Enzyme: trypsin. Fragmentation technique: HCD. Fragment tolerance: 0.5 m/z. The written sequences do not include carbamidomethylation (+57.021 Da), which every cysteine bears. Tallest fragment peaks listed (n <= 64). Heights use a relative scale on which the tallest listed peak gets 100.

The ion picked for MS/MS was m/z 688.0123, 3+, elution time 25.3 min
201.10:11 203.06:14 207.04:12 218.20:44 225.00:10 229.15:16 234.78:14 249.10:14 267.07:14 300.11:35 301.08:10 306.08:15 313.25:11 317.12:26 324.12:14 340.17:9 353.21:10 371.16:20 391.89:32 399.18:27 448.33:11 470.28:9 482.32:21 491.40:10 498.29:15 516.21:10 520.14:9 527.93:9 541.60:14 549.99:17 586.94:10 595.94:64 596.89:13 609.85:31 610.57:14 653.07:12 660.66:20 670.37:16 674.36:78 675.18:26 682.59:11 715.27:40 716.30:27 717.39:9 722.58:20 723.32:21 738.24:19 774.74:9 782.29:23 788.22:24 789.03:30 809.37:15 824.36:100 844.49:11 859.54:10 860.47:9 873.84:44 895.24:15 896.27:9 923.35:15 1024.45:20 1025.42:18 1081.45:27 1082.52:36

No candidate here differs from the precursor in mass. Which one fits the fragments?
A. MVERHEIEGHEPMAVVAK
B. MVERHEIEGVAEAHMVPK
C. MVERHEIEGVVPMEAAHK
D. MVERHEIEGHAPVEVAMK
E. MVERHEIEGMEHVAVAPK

Answer: A
Matched b and y ion counts: 22 for A, 14 for B, 11 for C, 14 for D and 12 for E.

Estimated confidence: very strong, 99%
Ion assignments:
- y2-NH3, 201.10
- a2, 203.06
- y2, 218.20
- y3-NH3, 300.11
- y3, 317.12
- b6++, 391.89
- y4-NH3, 399.18
- b7++, 448.33
- y5-NH3, 470.28
- y9-H2O++ or b12+++, 482.32
- y9++, 491.40
- b4, 516.21
- b10++, 609.85
- b11++, 674.36
- y7, 715.27
- b12++, 723.32
- b6, 782.29
- b13++, 788.22
- b14++, 824.36
- y8, 844.49
- b15++, 873.84
- b16++, 923.35
- b8, 1024.45
- b9, 1081.45